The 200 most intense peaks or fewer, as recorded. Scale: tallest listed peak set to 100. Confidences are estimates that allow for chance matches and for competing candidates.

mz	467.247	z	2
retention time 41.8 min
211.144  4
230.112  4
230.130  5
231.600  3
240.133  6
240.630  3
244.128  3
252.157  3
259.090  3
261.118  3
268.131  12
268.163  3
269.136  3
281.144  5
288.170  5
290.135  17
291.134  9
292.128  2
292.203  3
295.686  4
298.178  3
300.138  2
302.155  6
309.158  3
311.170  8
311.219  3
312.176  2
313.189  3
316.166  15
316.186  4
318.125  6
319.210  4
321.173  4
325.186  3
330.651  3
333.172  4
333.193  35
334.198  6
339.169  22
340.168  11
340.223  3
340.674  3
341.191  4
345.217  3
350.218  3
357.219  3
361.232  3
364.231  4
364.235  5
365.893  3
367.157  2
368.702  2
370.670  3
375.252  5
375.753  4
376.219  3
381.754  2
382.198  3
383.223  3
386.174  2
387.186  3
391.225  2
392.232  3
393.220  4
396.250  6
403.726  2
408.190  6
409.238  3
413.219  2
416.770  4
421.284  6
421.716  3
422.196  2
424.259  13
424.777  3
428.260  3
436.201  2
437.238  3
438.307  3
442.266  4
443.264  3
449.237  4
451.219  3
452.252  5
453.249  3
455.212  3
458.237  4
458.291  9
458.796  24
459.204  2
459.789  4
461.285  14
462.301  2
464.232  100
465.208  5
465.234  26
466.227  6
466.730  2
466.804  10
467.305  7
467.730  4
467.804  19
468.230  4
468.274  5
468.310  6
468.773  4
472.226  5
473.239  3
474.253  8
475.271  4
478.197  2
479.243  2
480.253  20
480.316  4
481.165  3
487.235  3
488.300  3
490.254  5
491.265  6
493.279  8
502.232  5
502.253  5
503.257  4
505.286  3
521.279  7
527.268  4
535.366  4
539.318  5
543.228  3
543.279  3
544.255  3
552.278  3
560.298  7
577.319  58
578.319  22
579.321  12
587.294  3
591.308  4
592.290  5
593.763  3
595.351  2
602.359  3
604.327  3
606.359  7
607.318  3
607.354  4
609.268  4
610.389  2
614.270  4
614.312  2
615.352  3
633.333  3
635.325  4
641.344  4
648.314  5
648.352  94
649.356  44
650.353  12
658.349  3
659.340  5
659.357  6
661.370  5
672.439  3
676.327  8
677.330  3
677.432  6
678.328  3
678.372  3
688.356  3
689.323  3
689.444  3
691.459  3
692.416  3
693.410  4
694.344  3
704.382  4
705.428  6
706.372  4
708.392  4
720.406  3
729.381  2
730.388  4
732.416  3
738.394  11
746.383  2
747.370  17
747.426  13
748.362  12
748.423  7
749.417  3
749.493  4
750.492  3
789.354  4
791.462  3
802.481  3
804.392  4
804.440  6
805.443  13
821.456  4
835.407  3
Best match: EGVAIMWK, 0.99
Modifications: none | Formula: C43H68N10O11S | Monoisotopic mass: 932.4790 Da | Matched intensity: 40% | Bonds covered: 6 of 7 | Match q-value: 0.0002 | Observed mass: 932.479 Da | Order not fixed by the main ion series: W7-K8
Identified fragments:
b3-H2O: 268.131
b3-H2O 13C: 269.136
int MW-CO: 290.135
y2-NH3: 316.166
int MW: 318.125
y2: 333.193
y2 13C: 334.198
b4-H2O: 339.169
b5-H2O: 452.252
p-H2O 2+: 458.237
y3: 464.232
y3 13C: 465.234
y4-NH3: 560.298
y4: 577.319
y4 13C: 578.319
y4 13C2: 579.321
y5: 648.352
y5 13C: 649.356
y5 13C2: 650.353
y6-NH3: 730.388
y6: 747.426
y6 13C: 748.423
y7: 804.440

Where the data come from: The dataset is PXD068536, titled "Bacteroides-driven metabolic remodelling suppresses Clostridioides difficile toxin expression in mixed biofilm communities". This one is from Phocaeicola dorei CL02T00C15. Experimental condition: strain: CL02T00C15; medium: SAB+ broth. Digestion was done with trypsin. These spectra were measured on timsTOF Pro.